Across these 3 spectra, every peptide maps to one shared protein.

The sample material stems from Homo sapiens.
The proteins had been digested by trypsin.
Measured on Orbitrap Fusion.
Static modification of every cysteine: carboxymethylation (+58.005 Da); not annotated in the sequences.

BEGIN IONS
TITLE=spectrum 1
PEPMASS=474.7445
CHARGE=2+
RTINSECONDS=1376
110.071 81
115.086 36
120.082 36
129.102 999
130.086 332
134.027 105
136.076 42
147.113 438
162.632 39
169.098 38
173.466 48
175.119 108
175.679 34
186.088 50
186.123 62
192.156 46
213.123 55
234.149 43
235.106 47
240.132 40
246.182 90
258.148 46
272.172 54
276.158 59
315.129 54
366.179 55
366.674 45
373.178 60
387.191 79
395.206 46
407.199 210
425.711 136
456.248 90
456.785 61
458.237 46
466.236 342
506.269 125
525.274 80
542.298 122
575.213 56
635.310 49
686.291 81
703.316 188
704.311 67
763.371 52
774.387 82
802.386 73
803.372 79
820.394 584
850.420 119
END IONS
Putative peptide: KGQEVCVK, 0.99
Peaks accounted for: 129.10 y1-H2O; 130.09 y1-NH3; 147.11 y1; 169.10 b2-NH3; 186.09 internal GQ; 186.12 b2; 246.18 y2; 373.18 y6-H2O^2; 407.20 y3; 466.24 precursor-NH3^2; 506.27 y4; 525.27 b5-NH3; 542.30 b5; 635.31 y5; 686.29 b6-NH3; 703.32 b6; 763.37 y6; 774.39 a7; 802.39 b7; 803.37 y7-NH3; 820.39 y7

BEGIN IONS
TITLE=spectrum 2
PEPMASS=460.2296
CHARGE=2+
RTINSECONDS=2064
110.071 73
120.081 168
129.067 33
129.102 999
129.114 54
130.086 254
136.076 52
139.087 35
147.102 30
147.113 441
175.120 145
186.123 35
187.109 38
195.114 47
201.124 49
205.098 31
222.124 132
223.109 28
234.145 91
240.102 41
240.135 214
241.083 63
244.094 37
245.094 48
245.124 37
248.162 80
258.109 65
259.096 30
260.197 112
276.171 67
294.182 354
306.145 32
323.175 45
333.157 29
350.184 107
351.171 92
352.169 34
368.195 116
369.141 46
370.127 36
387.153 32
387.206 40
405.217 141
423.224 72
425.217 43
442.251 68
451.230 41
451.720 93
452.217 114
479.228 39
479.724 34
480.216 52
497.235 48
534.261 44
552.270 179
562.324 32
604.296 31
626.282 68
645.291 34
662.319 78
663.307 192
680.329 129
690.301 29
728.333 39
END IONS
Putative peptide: (-17.03)-QKQEEFK, 0.99
Peaks accounted for: 120.08 imm. F; 129.10 y1-H2O; 130.09 y1-NH3; 147.11 y1; 222.12 b2-H2O; 223.11 b2-NH3; 240.14 b2; 241.08 internal EE-H2O; 258.11 internal QE; 259.10 internal EE; 276.17 y2-H2O; 294.18 y2; 350.18 b3-H2O; 351.17 b3-NH3; 368.20 b3; 369.14 internal QEE-H2O; 387.15 internal QEE; 405.22 y3-H2O; 423.22 y3; 451.23 precursor-H2O^2; 451.72 precursor-NH3^2; 479.23 b4-H2O; 480.22 b4-NH3; 497.24 b4; 534.26 y4-H2O; 552.27 y4; 626.28 b5; 662.32 y5-H2O; 663.31 y5-NH3; 680.33 y5

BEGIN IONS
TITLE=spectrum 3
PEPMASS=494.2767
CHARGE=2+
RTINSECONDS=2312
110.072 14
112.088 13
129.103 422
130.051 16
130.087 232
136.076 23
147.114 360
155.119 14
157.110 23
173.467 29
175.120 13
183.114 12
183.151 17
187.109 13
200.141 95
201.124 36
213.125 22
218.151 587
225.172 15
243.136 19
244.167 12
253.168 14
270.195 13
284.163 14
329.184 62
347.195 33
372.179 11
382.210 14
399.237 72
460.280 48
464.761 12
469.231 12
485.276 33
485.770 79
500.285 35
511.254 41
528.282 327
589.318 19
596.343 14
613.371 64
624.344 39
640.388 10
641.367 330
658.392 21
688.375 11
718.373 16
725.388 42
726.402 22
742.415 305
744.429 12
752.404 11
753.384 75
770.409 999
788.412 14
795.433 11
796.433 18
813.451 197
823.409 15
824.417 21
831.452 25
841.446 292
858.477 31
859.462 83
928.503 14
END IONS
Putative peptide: RLEELEAK, 0.99
Peaks accounted for: 112.09 imm. R-NH3; 129.10 y1-H2O; 130.09 y1-NH3; 147.11 y1; 200.14 y2-H2O; 201.12 y2-NH3; 218.15 y2; 243.14 internal LE; 253.17 b2-NH3; 270.20 b2; 329.18 y3-H2O; 347.20 y3; 372.18 internal LEE; 382.21 b3-NH3; 399.24 b3; 460.28 y4; 485.28 precursor-H2O^2; 485.77 precursor-NH3^2; 500.29 a4; 511.25 b4-NH3; 528.28 b4; 589.32 y5; 613.37 a5; 624.34 b5-NH3; 641.37 b5; 718.37 y6; 742.42 a6; 752.40 b6-H2O; 753.38 b6-NH3; 770.41 b6; 813.45 y7-H2O; 824.42 b7-NH3; 831.45 y7; 841.45 b7

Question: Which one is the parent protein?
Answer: Eukaryotic translation initiation factor 5B (EIF5B, O60841).

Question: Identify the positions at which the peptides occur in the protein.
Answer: RLEELEAK (368-375), QKQEEFK (1079-1085), KGQEVCVK (1153-1160).

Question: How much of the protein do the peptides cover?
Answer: Coverage = 23/1220 residues = 2%.